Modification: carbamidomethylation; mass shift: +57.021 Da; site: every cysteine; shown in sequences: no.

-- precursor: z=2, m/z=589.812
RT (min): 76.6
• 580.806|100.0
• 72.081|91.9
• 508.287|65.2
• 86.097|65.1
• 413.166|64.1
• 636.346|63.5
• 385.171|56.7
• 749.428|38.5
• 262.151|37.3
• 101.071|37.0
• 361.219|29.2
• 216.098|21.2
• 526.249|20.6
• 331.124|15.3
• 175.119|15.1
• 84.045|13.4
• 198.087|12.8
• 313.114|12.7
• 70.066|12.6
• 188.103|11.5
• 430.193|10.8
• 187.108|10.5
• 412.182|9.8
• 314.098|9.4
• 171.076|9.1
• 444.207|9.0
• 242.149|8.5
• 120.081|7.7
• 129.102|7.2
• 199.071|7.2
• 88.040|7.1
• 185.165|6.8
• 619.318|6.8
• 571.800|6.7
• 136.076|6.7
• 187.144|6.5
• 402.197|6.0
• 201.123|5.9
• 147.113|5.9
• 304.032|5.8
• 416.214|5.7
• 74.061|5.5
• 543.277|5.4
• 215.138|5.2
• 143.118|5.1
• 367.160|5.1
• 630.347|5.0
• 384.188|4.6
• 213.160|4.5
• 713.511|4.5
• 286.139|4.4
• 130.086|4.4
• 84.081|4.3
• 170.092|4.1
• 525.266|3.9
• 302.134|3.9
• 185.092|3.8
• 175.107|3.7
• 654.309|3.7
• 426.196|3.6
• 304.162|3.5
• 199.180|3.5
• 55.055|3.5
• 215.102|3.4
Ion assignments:
precursor-H2O++	580.806
Imm-V	72.081
y4	508.287
Imm-L/I	86.097
b4-NH3	413.166
y5	636.346
y6	749.428
y2	262.151
a1	101.071
y3	361.219
b2	216.098
b5-NH3	526.249
b3	331.124
y1	175.119
Imm-Q-NH3	84.045
b2-H2O	198.087
b3-H2O	313.114
a2	188.103
b4	430.193
internal VS	187.108
b4-H2O	412.182
b3-NH3	314.098
internal LQ	242.149
Imm-F	120.081
b2-NH3	199.071
Imm-D	88.040
internal VL-CO	185.165
y5-NH3	619.318
a4	402.197
b5	543.277
internal VL	213.160
b5-H2O	525.266
internal SDV	302.134
b6-NH3	654.309
internal DV	215.102
Ranked matches:
* QSDVLQFVSR: high
Mods: none
Protein match: Ribosomal protein L15 (CNAG_01486, J9VTA9)
Location: 15-24
Measured neutral mass: 1177.609 Da

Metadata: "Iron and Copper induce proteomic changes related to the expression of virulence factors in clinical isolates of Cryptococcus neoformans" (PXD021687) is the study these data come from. Biological source: Cryptococcus neoformans VNI. The proteins were cleaved with trypsin. Instrument = Q Exactive HF.